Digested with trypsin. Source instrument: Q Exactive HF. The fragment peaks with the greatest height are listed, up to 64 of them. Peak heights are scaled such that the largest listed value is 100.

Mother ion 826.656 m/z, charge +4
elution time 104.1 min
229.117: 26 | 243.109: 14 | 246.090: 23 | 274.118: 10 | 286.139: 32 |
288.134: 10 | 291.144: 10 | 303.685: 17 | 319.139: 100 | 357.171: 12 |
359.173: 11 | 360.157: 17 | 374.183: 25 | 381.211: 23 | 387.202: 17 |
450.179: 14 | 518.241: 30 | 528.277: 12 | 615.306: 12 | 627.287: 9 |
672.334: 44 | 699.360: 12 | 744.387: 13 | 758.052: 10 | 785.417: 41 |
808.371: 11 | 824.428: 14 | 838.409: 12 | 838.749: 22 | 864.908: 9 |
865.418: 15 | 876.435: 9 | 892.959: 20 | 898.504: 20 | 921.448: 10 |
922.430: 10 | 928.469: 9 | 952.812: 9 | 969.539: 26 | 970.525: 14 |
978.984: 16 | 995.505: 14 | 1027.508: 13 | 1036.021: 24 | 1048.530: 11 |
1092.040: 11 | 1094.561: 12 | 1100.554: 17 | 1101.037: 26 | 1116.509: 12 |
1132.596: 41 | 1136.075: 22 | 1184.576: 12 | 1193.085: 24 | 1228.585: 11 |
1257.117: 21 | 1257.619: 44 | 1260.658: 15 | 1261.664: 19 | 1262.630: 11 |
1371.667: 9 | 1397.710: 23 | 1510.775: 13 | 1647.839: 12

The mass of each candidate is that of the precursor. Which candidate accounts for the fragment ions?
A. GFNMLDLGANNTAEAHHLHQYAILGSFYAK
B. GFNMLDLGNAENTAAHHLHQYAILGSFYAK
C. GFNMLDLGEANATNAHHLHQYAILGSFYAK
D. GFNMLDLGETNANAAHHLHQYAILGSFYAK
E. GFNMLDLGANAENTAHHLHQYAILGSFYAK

Final answer: E, GFNMLDLGANAENTAHHLHQYAILGSFYAK. A count of matched b and y ions gives 22 for A, 21 for B, 21 for C, 20 for D and 24 for E.

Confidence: almost certain, 99%
Annotated peaks:
229.117  LD internal
243.109  GAN internal
246.090  NM internal
286.139  DLG internal
291.144  a3
319.139  b3
359.173  NML internal
360.157  MLD internal
381.211  y3
450.179  b4
528.277  y4
615.306  y5
672.334  y6
699.360  y12++
785.417  y7
824.428  y14++
838.409  y23+++
838.749  y23+++ isotope
892.959  y15++
898.504  y8
928.469  y16++
969.539  y9
978.984  y17++
1027.508  y18-NH3++
1036.021  y18++
1092.040  y19-NH3++
1100.554  y19++
1132.596  y10
1136.075  y20++
1184.576  y21-NH3++
1193.085  y21++
1228.585  y22++
1257.117  y23++
1257.619  y23++ isotope
1260.658  y11
1261.664  y11 isotope
1397.710  y12
1510.775  y13
1647.839  y14